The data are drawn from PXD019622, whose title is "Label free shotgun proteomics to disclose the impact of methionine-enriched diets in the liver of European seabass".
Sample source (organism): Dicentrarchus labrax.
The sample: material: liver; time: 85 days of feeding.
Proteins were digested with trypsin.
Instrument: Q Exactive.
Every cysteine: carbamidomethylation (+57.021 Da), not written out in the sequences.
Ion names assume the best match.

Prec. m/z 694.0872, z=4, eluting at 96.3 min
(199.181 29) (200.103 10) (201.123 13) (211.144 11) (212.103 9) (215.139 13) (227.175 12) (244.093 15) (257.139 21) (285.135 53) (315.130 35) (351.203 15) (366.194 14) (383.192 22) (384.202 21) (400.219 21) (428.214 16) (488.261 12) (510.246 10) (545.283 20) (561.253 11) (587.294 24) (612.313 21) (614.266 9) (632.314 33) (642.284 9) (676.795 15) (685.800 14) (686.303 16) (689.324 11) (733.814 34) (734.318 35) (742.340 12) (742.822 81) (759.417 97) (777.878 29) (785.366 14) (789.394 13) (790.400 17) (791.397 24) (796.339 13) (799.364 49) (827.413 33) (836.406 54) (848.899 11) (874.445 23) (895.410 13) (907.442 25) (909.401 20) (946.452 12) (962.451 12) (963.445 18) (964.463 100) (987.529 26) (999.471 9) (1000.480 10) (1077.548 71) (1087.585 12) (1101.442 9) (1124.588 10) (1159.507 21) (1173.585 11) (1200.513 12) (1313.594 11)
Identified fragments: [(212.10, "int. PN"), (257.14, "a2"), (285.14, "b2"), (351.20, "y3"), (366.19, "b3-H2O"), (384.20, "b3"), (488.26, "y4"), (545.28, "y5"), (612.31, "b5"), (632.31, "y6"), (642.28, "b10++"), (676.80, "b11-H2O++"), (685.80, "b11++"), (686.30, "b11++ 13C"), (689.32, "int. PNYSNI"), (733.81, "b12-H2O++"), (734.32, "b12-H2O++ 13C"), (742.82, "b12++"), (799.36, "b13++"), (836.41, "y8"), (848.90, "b14++"), (907.44, "y9"), (909.40, "b7"), (946.45, "y10-H2O"), (964.46, "y10"), (1077.55, "y11")]
Candidate peptides:
1. HFVLDCHPNYSNIVIGAGFSGHGFK (confidence 0.99)
Mods: only the fixed ones
Chemical formula: C127H181N35O34S
Calculated mass: 2772.3231 Da
Intensity explained: 52%
Backbone bonds with an ion: 16 of 24
From protein: Peroxisomal sarcosine oxidase (pipox, A0A8C4E2U3)
Protein's organism: Dicentrarchus labrax
Order taken from the database: H1-F2, L4-D5, C6-H7, P8-Y10, G18-F19, G23-K25